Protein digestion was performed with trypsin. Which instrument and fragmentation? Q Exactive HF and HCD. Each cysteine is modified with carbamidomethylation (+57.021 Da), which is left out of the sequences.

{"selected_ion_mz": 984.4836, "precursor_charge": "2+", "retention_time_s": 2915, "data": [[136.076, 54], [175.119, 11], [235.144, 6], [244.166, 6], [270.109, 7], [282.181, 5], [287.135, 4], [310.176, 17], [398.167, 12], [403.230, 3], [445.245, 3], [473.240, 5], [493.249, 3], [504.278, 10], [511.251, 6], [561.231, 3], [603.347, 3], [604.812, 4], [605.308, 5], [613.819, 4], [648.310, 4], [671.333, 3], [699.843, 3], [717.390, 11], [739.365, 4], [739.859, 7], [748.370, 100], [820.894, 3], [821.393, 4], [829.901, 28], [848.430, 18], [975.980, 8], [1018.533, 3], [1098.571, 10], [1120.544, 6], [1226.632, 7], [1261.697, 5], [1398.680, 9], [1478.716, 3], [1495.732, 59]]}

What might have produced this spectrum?
- [-17.0265]-QVVYPGDQLHMNVTVER | secure

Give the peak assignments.
- imm(Y), 136.076
- y_1, 175.119
- int(PGD), 270.109
- a_3, 282.181
- y_2-NH3, 287.135
- b_3, 310.176
- int(PGDQ), 398.167
- y_3, 403.230
- a_4, 445.245
- b_4, 473.240
- y_8 2+, 493.249
- y_4, 504.278
- int(PGDQL), 511.251
- y_5, 603.347
- y_10-H2O 2+, 604.812
- y_10-NH3 2+, 605.308
- y_10 2+, 613.819
- int(PGDQLH), 648.310
- y_11 2+, 671.333
- y_12 2+, 699.843
- y_6, 717.390
- y_13-H2O 2+, 739.365
- y_13-NH3 2+, 739.859
- y_13 2+, 748.370
- y_14-H2O 2+, 820.894
- y_14-NH3 2+, 821.393
- y_14 2+, 829.901
- y_7, 848.430
- precursor-NH3 2+, 975.980
- y_9, 1098.571
- b_10, 1120.544
- y_10, 1226.632
- y_12, 1398.680
- y_13-NH3, 1478.716
- y_13, 1495.732

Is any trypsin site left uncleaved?
Missed cleavages: none.

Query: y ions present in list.
y1, y3, y4, y5, y6, y7, y8, y9, y10, y11, y12, y13 and y14.

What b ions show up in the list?
b3, b4 and b10.